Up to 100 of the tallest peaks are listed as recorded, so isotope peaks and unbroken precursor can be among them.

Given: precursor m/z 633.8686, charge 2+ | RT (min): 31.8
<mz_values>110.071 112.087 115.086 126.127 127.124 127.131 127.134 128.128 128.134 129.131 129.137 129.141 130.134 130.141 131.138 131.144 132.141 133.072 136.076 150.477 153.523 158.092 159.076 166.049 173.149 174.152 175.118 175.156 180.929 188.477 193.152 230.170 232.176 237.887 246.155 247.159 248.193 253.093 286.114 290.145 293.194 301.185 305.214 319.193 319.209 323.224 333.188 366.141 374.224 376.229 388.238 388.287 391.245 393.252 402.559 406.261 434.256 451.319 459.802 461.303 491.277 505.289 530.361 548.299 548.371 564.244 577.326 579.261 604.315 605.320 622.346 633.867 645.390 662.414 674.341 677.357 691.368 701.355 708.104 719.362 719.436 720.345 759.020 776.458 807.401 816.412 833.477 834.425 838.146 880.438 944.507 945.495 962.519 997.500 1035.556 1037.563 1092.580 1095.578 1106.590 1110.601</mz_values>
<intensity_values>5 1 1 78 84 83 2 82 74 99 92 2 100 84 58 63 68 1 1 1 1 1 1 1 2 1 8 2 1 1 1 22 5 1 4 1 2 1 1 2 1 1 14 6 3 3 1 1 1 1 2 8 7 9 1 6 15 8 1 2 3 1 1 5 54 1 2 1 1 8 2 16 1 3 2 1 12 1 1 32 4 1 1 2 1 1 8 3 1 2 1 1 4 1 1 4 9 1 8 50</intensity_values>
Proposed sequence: (tmtpro)-EGGGNPK(tmtpro)
Probability: 0.99
Competing matches: none
Modifications: a TMTpro tag on the N-terminus and a TMTpro tag on K7 | Formula: C42[13C]14H93N11[15N]4O17 | Calculated monoisotopic mass: 1265.7225 Da | Precursor error: +0.1 ppm | Explained intensity: 85% | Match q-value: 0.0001 | Precursor neutral mass: 1265.723 Da | Residues whose order the peaks leave open: none
Assignments: 126.127 (reporter), 127.124 (reporter), 127.131 (reporter), 127.134 (reporter), 128.128 (reporter), 128.134 (reporter), 129.131 (reporter), 129.137 (reporter), 129.141 (reporter), 130.134 (reporter), 130.141 (reporter), 131.138 (reporter), 131.144 (reporter), 132.141 (reporter), 286.114 (GGGN internal), 305.214 (whole tag), 406.261 (a1), 434.256 (b1), 451.319 (y1), 491.277 (b2), 530.361 (y2-18), 548.299 (b3), 548.371 (y2), 577.326 (a4), 605.320 (b4), 633.867 (p^2), 645.390 (y3-17), 662.414 (y3), 691.368 (a5), 701.355 (b5-18), 719.362 (b5), 719.436 (y4), 776.458 (y5), 816.412 (b6), 833.477 (y6)

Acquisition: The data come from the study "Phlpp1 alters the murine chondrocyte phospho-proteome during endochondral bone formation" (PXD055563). Sample species: Mus musculus. Recorded for this sample: material: chondrocytes; extract: total protein (unenriched); fraction: 11. Protease used: trypsin. Run on Orbitrap Fusion Lumos.